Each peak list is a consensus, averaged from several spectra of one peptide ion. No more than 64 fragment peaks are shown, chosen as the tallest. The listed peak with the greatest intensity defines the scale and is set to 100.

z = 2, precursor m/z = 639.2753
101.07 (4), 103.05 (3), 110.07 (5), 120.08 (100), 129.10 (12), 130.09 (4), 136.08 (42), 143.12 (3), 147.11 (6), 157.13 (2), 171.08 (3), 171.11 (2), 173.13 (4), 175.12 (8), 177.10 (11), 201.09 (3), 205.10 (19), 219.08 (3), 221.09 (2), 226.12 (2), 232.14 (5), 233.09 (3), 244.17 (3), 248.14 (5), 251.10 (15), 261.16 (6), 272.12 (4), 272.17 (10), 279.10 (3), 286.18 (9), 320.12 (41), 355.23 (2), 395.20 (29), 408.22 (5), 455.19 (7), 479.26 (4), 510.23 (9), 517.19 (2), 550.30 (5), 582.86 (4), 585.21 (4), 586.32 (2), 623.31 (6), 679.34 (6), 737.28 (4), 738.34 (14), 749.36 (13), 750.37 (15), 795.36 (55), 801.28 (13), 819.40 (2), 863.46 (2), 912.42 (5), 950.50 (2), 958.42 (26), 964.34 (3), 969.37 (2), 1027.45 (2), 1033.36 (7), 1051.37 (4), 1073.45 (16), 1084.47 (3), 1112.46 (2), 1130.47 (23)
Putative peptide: FGDYGS[Formyl]IDYGR
Conf.: near certain, 99%
Formula: C57H76N14O20 | Theoretical neutral mass: 1276.5360 Da | Matched intensity: 66% | Cleavages seen: 10 of 10 | Protein's organism: Escherichia coli | Residues the ladder does not order: none
Explained peaks: 120.08 -> F immonium, 136.08 -> Y immonium, 175.12 -> y1, 177.10 -> a2, 205.10 -> b2, 221.09 -> internal YG, 232.14 -> y2, 251.10 -> internal DY-CO, 279.10 -> internal DY, 320.12 -> b3, 395.20 -> y3, 510.23 -> y4, 623.31 -> y5, 738.34 -> y6, 795.36 -> y7, 958.42 -> y8, 1073.45 -> y9, 1112.46 -> y10-H2O, 1130.47 -> y10

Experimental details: The sample was sourced from Escherichia coli. The method of fragmentation was HCD.